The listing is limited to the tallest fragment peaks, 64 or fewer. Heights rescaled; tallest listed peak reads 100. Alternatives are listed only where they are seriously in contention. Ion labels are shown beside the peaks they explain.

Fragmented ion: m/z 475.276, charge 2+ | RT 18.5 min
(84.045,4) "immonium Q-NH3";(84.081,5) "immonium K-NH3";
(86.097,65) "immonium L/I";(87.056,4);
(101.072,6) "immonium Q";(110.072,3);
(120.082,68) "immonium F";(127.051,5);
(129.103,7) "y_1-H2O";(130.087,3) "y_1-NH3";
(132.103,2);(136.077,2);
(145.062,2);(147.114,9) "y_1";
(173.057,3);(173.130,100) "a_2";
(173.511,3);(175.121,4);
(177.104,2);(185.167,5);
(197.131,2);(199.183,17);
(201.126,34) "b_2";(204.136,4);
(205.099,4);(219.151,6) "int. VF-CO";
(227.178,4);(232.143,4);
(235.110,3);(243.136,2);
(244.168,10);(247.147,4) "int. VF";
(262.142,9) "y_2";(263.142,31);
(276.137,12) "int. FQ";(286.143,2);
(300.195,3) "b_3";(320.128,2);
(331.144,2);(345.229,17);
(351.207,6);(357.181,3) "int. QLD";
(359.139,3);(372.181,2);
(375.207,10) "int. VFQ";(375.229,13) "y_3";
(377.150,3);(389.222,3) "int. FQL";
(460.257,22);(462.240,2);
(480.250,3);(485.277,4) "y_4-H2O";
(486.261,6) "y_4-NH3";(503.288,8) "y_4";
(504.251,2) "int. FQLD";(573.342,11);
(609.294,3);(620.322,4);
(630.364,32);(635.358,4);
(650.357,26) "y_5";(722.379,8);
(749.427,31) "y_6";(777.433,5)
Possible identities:
1. SLVFQLDK 99%
Modifications: none | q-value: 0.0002 | Organism: Saccharomyces cerevisiae | Measured neutral mass: 948.537 Da | Residues whose order the peaks leave open: S1-L2

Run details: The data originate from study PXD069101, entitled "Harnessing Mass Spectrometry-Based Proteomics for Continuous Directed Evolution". The sample was obtained from Saccharomyces cerevisiae. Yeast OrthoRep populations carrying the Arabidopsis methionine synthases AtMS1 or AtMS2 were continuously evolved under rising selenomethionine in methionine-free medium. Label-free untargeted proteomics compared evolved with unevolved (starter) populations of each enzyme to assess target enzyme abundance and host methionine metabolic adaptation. Sample conditions: method: nano C18 LC, Orbitrap Fusion DDA, label-free. Digestion of the proteins employed trypsin. Precursor fragmentation: HCD.